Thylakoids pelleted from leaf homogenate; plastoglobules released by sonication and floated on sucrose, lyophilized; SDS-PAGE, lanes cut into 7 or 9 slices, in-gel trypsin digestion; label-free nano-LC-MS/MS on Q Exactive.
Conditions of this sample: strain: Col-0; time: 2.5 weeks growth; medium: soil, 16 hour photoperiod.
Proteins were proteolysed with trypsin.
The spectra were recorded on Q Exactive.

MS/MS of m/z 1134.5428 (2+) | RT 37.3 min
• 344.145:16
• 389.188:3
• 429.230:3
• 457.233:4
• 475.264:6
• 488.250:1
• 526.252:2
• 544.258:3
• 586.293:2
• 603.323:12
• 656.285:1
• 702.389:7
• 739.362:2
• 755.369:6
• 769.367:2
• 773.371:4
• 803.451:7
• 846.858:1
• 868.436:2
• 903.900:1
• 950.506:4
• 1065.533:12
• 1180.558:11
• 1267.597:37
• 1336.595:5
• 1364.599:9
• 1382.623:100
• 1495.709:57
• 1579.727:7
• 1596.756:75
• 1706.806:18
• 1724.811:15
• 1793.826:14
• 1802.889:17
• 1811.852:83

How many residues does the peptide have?
The peptide has 20 residues.

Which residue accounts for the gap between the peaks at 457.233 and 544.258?
The residue matching the gap of 87.025 is serine (S), residue mass 87.032.

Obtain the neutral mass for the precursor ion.
2267.071 Da. Working: subtract the proton mass 1.00728 from the m/z, then multiply by 2.

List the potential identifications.
VDEISQTIDSDS(fo)FTVQNSVR
ID confidence: 0.90

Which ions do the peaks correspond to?
344.145 -> b3; 457.233 -> b4; 475.264 -> y4; 526.252 -> b5-18; 544.258 -> b5; 586.293 -> y5-17; 603.323 -> y5; 702.389 -> y6; 739.362 -> y13-18^2; 755.369 -> b7-18; 773.371 -> b7; 803.451 -> y7; 868.436 -> b8-18; 950.506 -> y8; 1065.533 -> y9; 1180.558 -> y10; 1267.597 -> y11; 1364.599 -> y12-18; 1382.623 -> y12; 1495.709 -> y13; 1579.727 -> y14-17; 1596.756 -> y14; 1706.806 -> y15-18; 1724.811 -> y15; 1793.826 -> b16; 1811.852 -> y16

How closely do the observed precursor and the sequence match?
The deviation from the calculated m/z of 1134.5350 is +6.9 ppm.

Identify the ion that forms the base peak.
m/z: 1382.623 | Ion: y12 | Description: the last 12 residues (DSDSFTVQNSVR), charge 1+